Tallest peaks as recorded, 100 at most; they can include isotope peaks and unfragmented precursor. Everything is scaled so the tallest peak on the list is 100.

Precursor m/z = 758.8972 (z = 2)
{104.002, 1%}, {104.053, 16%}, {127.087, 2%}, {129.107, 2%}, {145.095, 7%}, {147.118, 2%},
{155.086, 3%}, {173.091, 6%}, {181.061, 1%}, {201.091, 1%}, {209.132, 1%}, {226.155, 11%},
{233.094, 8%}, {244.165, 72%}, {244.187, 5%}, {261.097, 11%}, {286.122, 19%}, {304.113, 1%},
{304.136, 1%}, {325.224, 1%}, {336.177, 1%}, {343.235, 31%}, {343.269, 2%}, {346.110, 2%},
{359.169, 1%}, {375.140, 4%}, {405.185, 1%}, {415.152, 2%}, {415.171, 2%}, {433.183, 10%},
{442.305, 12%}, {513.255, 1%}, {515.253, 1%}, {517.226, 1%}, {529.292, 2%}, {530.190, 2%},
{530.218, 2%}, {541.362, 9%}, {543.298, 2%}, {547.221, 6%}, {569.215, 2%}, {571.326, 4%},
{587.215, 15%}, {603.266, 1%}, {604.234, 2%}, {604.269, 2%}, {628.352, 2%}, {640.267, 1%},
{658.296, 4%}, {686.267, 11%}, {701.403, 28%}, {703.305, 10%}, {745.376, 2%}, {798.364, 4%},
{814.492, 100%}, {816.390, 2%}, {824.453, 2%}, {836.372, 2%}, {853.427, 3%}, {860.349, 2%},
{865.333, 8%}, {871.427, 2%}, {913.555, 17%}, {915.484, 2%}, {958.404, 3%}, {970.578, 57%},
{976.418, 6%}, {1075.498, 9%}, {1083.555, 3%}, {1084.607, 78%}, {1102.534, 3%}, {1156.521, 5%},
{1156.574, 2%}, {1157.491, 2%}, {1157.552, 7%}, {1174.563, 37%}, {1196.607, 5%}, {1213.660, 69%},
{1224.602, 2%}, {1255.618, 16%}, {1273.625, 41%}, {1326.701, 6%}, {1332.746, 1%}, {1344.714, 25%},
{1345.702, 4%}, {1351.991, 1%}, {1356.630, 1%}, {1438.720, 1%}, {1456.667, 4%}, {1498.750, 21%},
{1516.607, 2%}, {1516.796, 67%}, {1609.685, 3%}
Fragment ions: 104.053 immonium M, 145.095 a(2), 173.091 b(2), 226.155 y(2)-H2O, 233.094 int TM, 244.165 y(2), 286.122 b(3)-H2O, 304.136 b(3), 325.224 y(3)-H2O, 343.235 y(3), 415.171 b(4)-H2O, 433.183 b(4), 442.305 y(4), 530.190 b(5)-NH3, 541.362 y(5), 547.221 b(5), 587.215 b(6)-NH3, 604.234 b(6), 701.403 y(6), 703.305 b(7), 814.492 y(7), 816.390 b(8), 913.555 y(8), 958.404 b(9)-H2O, 970.578 y(9), 976.418 b(9), 1075.498 b(10), 1084.607 y(10), 1157.552 b(11)-NH3, 1174.563 b(11), 1213.660 y(11), 1255.618 b(12)-H2O, 1273.625 b(12), 1326.701 y(12)-H2O, 1344.714 y(12), 1516.796 parent
Peptide: ATMENGVLC(cam)VVVPK (confident)
Modified residues: carbamidomethylation on C9
Chemical formula: C65H113N17O20S2
Monoisotopic mass: 1515.7789 Da
Error: +0.6 ppm
Intensity explained: 83%
Backbone bonds with an ion: 11 of 13
Observed mass: 1515.780 Da
Residues the ladder does not order: A1-T2, P13-K14

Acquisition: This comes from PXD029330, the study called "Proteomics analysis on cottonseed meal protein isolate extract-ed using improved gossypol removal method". Biological source: Gossypium hirsutum. Experimental condition: material: cottonseed meal protein isolate; treatment: gossypol removal (phosphoric acid in ethanol). enzyme=trypsin. Spectra from TripleTOF 6600.